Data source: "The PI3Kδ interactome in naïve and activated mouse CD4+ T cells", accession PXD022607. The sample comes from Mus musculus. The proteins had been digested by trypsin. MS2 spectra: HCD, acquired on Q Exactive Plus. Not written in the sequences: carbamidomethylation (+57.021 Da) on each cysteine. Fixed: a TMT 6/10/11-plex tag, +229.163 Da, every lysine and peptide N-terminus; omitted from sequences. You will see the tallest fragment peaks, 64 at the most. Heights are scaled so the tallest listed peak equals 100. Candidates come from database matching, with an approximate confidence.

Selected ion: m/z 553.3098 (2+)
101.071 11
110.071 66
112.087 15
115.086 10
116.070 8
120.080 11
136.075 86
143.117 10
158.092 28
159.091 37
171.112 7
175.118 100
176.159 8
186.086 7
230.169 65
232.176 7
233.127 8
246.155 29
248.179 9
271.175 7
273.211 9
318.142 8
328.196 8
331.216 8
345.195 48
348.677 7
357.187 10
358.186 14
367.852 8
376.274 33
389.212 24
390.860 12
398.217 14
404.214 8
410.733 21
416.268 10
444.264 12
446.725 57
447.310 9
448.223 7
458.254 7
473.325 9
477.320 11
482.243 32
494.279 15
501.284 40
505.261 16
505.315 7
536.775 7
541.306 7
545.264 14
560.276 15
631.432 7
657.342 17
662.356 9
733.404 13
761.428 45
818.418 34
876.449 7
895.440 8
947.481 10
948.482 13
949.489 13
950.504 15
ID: DVGPYGIR
Confidence: 95%
Modified residues: only the fixed ones | Precursor error: -7.2 ppm | Bond coverage: 5 of 7 | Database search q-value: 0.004 | Organism: Mus musculus
Marked peaks: imm(R-NH3) (112.087) | imm(Y) (136.075) | y1-NH3 (158.092) | y1 (175.118) | intact tag (230.169) | y2-NH3 (271.175) | internal GPY (318.142) | y3-NH3 (328.196) | b1 (345.195) | a2 (416.268) | b2 (444.264) | b3 (501.284) | y6 (662.356) | y7 (761.428) | b6 (818.418)